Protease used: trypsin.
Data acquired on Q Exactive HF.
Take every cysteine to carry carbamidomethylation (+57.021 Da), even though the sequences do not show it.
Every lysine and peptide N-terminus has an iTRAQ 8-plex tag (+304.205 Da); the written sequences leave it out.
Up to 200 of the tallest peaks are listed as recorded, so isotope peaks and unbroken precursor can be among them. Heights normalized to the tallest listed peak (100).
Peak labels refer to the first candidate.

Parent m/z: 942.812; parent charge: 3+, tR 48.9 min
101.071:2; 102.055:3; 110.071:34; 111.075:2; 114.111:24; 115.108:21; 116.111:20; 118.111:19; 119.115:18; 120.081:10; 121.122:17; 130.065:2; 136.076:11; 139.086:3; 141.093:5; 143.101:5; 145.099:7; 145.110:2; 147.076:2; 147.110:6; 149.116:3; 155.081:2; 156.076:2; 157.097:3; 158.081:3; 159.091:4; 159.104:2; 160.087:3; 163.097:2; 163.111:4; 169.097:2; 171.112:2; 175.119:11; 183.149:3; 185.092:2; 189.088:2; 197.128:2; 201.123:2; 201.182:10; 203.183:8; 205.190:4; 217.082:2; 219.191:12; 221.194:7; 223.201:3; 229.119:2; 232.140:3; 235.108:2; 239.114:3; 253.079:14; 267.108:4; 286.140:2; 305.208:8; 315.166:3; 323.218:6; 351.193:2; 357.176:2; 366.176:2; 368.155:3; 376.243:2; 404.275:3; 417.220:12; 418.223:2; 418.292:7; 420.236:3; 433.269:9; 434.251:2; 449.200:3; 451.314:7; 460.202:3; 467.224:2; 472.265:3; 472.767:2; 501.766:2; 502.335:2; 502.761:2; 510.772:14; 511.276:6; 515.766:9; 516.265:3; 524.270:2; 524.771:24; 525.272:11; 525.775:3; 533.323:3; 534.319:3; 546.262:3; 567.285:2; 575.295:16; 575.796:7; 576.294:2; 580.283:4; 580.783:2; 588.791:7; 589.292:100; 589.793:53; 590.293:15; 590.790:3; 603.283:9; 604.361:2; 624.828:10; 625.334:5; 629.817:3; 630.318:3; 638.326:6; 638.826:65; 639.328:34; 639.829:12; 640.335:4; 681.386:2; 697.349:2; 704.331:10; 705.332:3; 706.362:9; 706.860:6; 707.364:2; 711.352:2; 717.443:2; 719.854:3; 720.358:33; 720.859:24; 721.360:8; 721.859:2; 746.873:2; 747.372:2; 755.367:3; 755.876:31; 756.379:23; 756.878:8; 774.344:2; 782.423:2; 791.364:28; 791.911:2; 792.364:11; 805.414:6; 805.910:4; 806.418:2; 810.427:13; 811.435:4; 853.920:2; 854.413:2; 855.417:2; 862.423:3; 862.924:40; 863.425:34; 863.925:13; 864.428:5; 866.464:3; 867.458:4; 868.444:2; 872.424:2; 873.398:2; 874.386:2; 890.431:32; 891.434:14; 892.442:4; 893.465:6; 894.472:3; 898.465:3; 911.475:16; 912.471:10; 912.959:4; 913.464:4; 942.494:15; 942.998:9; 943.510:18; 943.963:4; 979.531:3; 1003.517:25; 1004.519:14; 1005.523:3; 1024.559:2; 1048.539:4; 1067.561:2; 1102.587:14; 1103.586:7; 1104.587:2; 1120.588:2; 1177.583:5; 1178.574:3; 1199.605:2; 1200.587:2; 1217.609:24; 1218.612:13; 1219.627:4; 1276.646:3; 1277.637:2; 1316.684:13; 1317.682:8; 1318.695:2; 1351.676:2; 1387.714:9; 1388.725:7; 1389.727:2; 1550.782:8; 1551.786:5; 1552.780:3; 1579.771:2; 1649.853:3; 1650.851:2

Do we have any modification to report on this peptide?
No modifications to list.

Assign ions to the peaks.
y1 (175.119), y2 (232.140), y4 (417.220), y5 (546.262), y6 (603.283), y7 (704.331), y8 (791.364), y9 (890.431), y10 (1003.517), y11 (1102.587), y12 (1217.609), y13 (1316.684), y14 (1387.714), y15 (1550.782), y16 (1649.853), b1 (433.269), b2 (534.319), b3 (681.386), b4 (810.427), b5 (911.475), b6 (1048.539), b6²⁺ (524.771), b7 (1177.583), b7²⁺ (589.292), b8 (1276.646), b8²⁺ (638.826), b9²⁺ (720.358), b10²⁺ (755.876), b11²⁺ (805.414), b12²⁺ (862.924), y9-H2O (872.424), y9-NH3 (873.398), y12-H2O (1199.605), y12-NH3 (1200.587), b5-H2O (893.465), b6-H2O²⁺ (515.766), b7-H2O²⁺ (580.283), b8-H2O²⁺ (629.817), b8-NH3²⁺ (630.318), b9-H2O²⁺ (711.352), b10-H2O²⁺ (746.873), b12-H2O²⁺ (853.920), int(AV) (171.112), int(ST) (189.088), int(EV-CO) (201.123), int(EV) (229.119), int(YA) (235.108), int(TH) (239.114), int(HE) (267.108), int(AVD) (286.140), int(HEV) (366.176), int(ETH) (368.155), int(YAVD) (449.200), int(THEV) (467.224), imm Q (101.071), imm E (102.055), imm H (110.071), imm Y (136.076), reporter (114.111), reporter (115.108), reporter (116.111), reporter (118.111), reporter (119.115), reporter (121.122), imm H+i (111.075), y4+i (418.223), b6-H2O²⁺+i (516.265), b6²⁺+i (525.272), b6²⁺+2i (525.775), b7-H2O²⁺+i (580.783), b7²⁺+i (589.793), b7²⁺+2i (590.293), b7²⁺+3i (590.790), b8²⁺+i (639.328), b8²⁺+2i (639.829), b8²⁺+3i (640.335), y7+i (705.332), b9²⁺+i (720.859), b9²⁺+2i (721.360), b9²⁺+3i (721.859), b10-H2O²⁺+i (747.372), b10²⁺+i (756.379), b10²⁺+2i (756.878), y8+i (792.364), b11²⁺+i (805.910), b11²⁺+2i (806.418), b4+i (811.435), b12²⁺+i (863.425), b12²⁺+2i (863.925), b12²⁺+3i (864.428), y9+i (891.434), y9+2i (892.442), b5-H2O+i (894.472), b5+i (912.471), y10+i (1004.519), y10+2i (1005.523), y11+i (1103.586), y11+2i (1104.587), y12+i (1218.612), y13+i (1317.682), y13+2i (1318.695), y14+i (1388.725), y14+2i (1389.727), y15+i (1551.786), y15+2i (1552.780), y16+i (1650.851)

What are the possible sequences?
QTFETHEVYAVDVIVSTGEGQGR (prob. 99%)

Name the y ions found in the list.
y1, y2, y4, y5, y6, y7, y8, y9, y10, y11, y12, y13, y14, y15 and y16.